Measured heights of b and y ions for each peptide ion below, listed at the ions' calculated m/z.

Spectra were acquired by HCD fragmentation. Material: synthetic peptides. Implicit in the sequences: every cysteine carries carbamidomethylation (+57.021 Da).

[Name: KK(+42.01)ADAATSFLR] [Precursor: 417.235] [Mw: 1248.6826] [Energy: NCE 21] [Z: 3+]
m/z | 相対強度 | 帰属
---: | ---: | ---:
175.119 | 5 | y1
218.139 | 4 | y3 2+
261.655 | 8 | y4 2+
278.658 | 6 | b5 2+
288.203 | 18 | y2
299.208 | 3 | b2
312.179 | 19 | y5 2+
314.177 | 15 | b6 2+
364.701 | 15 | b7 2+
408.217 | 1 | b8 2+
435.271 | 54 | y3
485.272 | 8 | b4
522.303 | 100 | y4
538.293 | 3 | b10 2+
556.309 | 43 | b5
561.301 | 1 | y10 2+
623.351 | 75 | y5
627.346 | 56 | b6
694.388 | 4 | y6
728.394 | 7 | b7
815.426 | 1 | b8

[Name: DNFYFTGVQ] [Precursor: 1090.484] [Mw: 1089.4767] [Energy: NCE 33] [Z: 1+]
m/z | 相対強度 | 帰属
---: | ---: | ---:
147.076 | 41 | y1
230.077 | 95 | b2
246.145 | 12 | y2
303.166 | 5 | y3
377.146 | 100 | b3
404.214 | 13 | y4
540.209 | 13 | b4
551.282 | 4 | y5
687.277 | 3 | b5
788.325 | 2 | b6
845.346 | 2 | b7

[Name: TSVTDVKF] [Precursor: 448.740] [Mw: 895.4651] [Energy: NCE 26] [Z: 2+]
m/z | 相対強度 | 帰属
---: | ---: | ---:
166.086 | 16 | y1
189.087 | 74 | b2
288.155 | 7 | b3
294.181 | 30 | y2
354.700 | 13 | y6 2+
366.200 | 1 | b7 2+
389.203 | 9 | b4
393.250 | 34 | y3
398.216 | 3 | y7 2+
504.230 | 8 | b5
508.277 | 20 | y4
603.298 | 4 | b6
609.324 | 100 | y5
708.393 | 97 | y6
731.393 | 2 | b7
795.425 | 31 | y7

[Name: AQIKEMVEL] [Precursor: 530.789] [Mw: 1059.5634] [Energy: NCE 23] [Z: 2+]
m/z | 相対強度 | 帰属
---: | ---: | ---:
132.102 | 87 | y1
200.103 | 55 | b2
261.145 | 32 | y2
313.187 | 17 | b3
360.213 | 6 | y3
400.720 | 5 | b7 2+
701.365 | 35 | b6
748.391 | 24 | y6
800.433 | 100 | b7
861.475 | 75 | y7
929.476 | 92 | b8